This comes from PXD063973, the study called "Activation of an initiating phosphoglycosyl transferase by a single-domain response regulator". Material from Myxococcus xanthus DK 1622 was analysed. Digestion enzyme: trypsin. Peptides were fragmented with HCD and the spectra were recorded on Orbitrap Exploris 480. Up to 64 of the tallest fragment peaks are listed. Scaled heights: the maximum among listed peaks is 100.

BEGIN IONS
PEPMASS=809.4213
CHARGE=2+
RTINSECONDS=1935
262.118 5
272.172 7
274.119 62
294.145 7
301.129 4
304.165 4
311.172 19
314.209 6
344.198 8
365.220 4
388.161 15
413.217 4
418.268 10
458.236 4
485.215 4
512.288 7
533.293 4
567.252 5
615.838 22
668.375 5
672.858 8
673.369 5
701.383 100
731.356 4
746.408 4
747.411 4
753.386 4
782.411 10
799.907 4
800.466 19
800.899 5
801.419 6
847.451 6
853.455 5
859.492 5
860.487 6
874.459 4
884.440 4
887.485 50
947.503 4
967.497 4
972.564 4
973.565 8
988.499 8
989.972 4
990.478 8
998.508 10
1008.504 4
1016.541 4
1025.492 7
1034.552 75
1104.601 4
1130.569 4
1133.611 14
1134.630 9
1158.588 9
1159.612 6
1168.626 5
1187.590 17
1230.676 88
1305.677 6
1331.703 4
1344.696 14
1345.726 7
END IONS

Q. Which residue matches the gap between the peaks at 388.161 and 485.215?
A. Measured gap 97.054 versus residue mass 97.053: a match to proline (P).

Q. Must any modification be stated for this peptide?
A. No, none to report.

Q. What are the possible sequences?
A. SWNPVFSVPADTGLK
Confidence in the match: 0.99
Next best: -

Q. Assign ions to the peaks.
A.
274.12 → b(2)
301.13 → int. WN
311.17 → int. NPV
344.20 → int. PVF
388.16 → b(3)
418.27 → y(4)
485.22 → b(4)
533.29 → y(5)
567.25 → b(5)-NH3
615.84 → y(12)²⁺
672.86 → y(13)²⁺
701.38 → y(7)
731.36 → b(6)
800.90 → precursor-NH3²⁺
887.49 → y(9)
1016.54 → y(10)-H2O
1034.55 → y(10)
1133.61 → y(11)
1230.68 → y(12)

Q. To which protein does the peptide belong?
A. Molybdopterin oxidoreductase, iron-sulfur binding subunit (MXAN_6079, Q1CZF9), residues 465 to 479.

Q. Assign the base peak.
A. What appears at m/z 701.383 is y(7), namely the last 7 residues (PADTGLK), charge 1+.

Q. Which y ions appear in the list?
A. y4, y5, y7, y9, y10, y11, y12 and y13.

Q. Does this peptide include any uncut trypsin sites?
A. It has none.